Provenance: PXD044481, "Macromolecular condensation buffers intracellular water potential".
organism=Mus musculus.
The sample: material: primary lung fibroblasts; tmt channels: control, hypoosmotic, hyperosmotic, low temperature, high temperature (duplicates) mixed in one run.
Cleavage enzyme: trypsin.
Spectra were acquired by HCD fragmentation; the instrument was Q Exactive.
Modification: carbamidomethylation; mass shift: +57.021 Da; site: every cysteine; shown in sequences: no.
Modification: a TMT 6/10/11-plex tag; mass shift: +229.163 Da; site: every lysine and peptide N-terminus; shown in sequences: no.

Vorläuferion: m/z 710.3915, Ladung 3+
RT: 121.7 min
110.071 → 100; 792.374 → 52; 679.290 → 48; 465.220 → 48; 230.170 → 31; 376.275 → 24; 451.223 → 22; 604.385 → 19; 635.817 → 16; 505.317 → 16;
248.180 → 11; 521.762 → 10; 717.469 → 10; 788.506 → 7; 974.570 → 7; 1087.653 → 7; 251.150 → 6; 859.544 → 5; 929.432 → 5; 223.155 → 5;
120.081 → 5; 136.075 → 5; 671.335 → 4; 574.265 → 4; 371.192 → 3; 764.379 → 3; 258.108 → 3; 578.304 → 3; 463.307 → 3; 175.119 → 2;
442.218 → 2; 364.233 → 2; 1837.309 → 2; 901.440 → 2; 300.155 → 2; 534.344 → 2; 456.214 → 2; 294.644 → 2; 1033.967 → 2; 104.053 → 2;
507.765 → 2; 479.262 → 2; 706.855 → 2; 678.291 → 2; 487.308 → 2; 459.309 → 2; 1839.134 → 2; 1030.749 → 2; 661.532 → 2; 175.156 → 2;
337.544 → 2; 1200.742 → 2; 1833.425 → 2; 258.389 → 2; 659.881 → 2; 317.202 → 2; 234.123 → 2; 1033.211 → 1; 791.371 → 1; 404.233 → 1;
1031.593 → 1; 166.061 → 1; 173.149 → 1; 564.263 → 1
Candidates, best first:
1. SSCDLHILDAAIVEK 99%
Modifications: only the fixed ones
Monoisotopic mass: 2128.1604 Da
Error: -3.6 ppm
Explained intensity: 83%
Bond coverage: 14 of 14
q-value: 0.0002
Protein: 5'-3' exoribonuclease 1 (Xrn1, P97789)
Residues: 1045-1059
Species: Mus musculus
Neutral mass: 2128.153 Da
Order taken from the database: none
Ion assignments: 376.275 y1+ +K, 505.317 y2+ +E, 604.385 y3+ +V, 717.469 y4+ +I, 788.506 y5+ +A, 859.544 y6+ +A, 974.570 y7+ +D, 1087.653 y8+ +L, 1200.742 y9+ +I, 317.202 b1+ +S, 404.233 b2+ +S, 564.263 b3+ +C, 679.290 b4+ +D, 792.374 b5+ +L, 929.432 b6+ +H, 465.220 b6++, 521.762 b7++ +I, 578.304 b8++ +L, 635.817 b9++ +D, 671.335 b10++ +A, 706.855 b11++ +A, 487.308 y2-H2O+, 456.214 b6-H2O++, 764.379 a5+, 901.440 a6+, 223.155 int LH-CO, 251.150 int LH, 258.108 int DAA, 300.155 int LDA, 364.233 int LHI, 371.192 int LDAA, 479.262 int DLHI, 110.071 imm(H), 230.170 cleaved tag